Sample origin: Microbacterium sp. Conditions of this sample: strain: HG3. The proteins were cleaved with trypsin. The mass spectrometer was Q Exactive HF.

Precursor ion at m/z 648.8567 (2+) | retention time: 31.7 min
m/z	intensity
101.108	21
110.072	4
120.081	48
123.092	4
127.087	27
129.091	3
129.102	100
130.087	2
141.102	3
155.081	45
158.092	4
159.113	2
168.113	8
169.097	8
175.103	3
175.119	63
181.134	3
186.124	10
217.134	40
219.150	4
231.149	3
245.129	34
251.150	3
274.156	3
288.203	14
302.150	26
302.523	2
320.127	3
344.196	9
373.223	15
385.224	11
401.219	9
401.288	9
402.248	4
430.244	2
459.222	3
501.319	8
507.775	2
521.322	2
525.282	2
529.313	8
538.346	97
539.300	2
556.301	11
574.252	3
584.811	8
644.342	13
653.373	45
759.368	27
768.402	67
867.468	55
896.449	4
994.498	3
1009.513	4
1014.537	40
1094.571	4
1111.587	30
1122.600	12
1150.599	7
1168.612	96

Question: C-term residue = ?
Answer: Arginine, i.e. R.

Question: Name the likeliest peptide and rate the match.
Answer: KGPFVDDHLLR (confidence 99%)

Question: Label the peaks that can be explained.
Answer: 101.108 (a1) | 110.072 (immonium H) | 120.081 (immonium F) | 127.087 (internal GP-CO) | 155.081 (internal GP) | 158.092 (y1-NH3) | 168.113 (b2-H2O) | 169.097 (b2-NH3) | 175.119 (y1) | 186.124 (b2) | 217.134 (internal PF-CO) | 245.129 (internal PF) | 251.150 (internal HL) | 288.203 (y2) | 302.150 (internal GPF) | 344.196 (internal PFV) | 401.219 (internal GPFV) | 401.288 (y3) | 402.248 (a4) | 430.244 (b4) | 459.222 (internal PFVD) | 501.319 (a5) | 507.775 (y8++) | 521.322 (y4-NH3) | 529.313 (b5) | 538.346 (y4) | 556.301 (y9++) | 574.252 (internal PFVDD) | 584.811 (y10++) | 644.342 (b6) | 653.373 (y5) | 759.368 (b7) | 768.402 (y6) | 867.468 (y7) | 1009.513 (b9) | 1014.537 (y8) | 1094.571 (y9-NH3) | 1111.587 (y9) | 1122.600 (b10) | 1150.599 (y10-H2O) | 1168.612 (y10)